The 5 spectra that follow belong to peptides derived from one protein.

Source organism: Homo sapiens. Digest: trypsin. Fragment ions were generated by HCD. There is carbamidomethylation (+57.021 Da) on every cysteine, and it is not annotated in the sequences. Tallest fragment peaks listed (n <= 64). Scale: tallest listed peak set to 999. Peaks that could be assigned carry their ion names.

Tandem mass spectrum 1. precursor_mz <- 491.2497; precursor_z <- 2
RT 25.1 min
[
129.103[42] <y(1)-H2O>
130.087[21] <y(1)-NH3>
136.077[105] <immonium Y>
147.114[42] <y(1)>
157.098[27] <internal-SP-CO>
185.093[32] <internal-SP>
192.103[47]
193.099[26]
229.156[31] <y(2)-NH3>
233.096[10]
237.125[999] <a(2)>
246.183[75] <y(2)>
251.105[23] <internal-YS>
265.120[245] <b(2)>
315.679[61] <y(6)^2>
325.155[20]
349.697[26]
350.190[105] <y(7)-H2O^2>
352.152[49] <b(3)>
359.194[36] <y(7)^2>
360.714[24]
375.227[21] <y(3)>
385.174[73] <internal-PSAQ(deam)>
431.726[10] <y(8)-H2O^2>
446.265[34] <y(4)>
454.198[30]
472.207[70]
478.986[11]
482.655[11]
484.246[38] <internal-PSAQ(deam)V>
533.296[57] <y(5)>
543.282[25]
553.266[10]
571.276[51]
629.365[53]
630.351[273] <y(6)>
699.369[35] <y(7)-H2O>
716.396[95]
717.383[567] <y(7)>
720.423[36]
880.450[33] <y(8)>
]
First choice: TYSPSAQ(deam)VK
Assignment confidence: firm, 99%
Next best: -

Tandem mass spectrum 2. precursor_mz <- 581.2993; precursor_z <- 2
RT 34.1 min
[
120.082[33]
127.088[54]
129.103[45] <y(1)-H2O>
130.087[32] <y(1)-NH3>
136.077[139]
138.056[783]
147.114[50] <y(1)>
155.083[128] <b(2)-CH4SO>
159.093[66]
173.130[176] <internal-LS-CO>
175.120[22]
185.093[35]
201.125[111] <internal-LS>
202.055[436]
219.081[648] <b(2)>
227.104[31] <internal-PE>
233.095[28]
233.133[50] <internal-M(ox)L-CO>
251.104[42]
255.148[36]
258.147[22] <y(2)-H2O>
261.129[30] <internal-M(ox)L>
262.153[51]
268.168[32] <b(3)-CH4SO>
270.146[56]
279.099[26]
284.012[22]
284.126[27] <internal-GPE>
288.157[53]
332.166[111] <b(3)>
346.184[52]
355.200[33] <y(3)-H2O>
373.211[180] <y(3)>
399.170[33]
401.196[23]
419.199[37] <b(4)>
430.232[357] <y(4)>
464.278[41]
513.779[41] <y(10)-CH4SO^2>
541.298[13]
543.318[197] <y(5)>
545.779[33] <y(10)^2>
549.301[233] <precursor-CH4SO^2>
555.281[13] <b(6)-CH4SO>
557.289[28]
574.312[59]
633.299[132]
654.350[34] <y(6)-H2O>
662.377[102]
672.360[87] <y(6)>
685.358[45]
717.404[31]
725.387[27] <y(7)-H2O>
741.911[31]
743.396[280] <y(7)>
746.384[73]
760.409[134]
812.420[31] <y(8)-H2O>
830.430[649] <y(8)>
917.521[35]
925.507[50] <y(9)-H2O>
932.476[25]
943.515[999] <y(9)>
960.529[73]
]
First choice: AM(ox)LSAELGPEK
Assignment confidence: firm, 99%
Next best: -

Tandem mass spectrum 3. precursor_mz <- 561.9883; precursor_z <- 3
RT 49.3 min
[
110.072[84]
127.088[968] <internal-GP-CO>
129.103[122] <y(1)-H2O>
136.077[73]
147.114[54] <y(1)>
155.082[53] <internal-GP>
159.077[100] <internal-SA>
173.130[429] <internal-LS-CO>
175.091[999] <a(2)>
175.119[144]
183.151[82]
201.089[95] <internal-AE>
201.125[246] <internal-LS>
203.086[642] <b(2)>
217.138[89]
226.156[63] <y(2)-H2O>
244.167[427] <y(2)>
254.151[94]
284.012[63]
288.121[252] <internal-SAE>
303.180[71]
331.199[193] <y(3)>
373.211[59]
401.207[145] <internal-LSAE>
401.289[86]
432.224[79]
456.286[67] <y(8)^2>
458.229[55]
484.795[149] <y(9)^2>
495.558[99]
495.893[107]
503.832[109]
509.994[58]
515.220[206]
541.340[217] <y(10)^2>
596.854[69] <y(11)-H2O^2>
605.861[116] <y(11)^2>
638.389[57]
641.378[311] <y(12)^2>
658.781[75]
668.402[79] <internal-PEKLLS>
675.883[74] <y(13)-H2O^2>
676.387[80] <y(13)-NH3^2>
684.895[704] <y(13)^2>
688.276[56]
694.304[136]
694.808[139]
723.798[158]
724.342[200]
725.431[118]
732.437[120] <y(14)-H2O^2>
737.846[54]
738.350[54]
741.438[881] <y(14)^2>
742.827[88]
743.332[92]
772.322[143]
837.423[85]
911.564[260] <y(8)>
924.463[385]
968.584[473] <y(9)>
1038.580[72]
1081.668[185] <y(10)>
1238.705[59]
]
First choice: AMLSAELGPEKLLSPK
Assignment confidence: firm, 99%
Next best: -

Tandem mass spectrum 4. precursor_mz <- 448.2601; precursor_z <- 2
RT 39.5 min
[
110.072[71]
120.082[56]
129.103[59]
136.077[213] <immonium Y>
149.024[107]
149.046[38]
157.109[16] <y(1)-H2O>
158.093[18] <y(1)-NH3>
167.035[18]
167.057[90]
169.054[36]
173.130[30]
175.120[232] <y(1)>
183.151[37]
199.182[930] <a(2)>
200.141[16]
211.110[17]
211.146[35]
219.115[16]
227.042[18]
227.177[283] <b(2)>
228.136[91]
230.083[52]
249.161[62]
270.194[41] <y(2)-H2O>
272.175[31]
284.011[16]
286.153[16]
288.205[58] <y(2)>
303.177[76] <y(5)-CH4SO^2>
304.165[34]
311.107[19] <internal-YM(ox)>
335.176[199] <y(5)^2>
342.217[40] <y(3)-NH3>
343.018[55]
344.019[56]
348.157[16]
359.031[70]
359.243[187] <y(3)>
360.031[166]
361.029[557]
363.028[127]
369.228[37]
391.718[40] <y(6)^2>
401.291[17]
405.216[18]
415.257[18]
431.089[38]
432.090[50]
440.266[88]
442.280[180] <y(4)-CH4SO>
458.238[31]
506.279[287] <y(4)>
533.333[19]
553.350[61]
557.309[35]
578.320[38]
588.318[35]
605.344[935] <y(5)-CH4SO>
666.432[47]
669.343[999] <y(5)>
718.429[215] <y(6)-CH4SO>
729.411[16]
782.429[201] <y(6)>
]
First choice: LLYM(ox)ALR
Assignment confidence: firm, 99%
Next best: -

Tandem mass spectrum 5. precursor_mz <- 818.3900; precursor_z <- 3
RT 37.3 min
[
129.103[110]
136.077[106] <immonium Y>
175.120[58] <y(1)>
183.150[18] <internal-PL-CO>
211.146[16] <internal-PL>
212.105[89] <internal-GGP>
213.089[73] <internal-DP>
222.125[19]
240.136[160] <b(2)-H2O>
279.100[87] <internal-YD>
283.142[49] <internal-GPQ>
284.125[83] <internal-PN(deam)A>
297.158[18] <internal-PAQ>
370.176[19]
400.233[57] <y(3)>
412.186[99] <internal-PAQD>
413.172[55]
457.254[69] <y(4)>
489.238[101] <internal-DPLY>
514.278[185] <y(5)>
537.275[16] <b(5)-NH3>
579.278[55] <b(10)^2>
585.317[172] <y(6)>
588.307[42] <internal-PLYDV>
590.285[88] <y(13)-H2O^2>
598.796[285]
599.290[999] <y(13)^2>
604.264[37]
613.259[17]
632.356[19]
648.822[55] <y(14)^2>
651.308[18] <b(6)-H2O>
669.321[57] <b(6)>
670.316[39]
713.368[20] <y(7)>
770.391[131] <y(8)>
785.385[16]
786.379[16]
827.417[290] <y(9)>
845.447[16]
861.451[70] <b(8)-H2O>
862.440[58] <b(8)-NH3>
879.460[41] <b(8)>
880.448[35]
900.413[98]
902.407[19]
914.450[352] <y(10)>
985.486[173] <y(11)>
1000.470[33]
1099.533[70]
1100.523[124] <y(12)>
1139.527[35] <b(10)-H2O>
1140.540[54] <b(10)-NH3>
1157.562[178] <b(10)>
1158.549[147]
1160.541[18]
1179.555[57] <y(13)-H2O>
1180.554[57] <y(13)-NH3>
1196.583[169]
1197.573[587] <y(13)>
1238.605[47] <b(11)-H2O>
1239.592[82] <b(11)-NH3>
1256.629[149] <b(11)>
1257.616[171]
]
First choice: EKPAQDPLYDVPN(deam)ASGGQAGGPQR
Assignment confidence: good, 85%
Next best: something unlisted, speculative, 15%

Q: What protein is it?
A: Ras and Rab interactor 1 (RIN1, Q13671).

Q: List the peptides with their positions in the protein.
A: EKPAQDPLYDVPNASGGQAGGPQR (28-51), AMLSAELGPEK (411-421), AMLSAELGPEKLLSPK (411-426), TYSPSAQVK (505-513), LLYMALR (521-527).

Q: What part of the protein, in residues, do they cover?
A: 7% coverage, from 56 of 783 residues.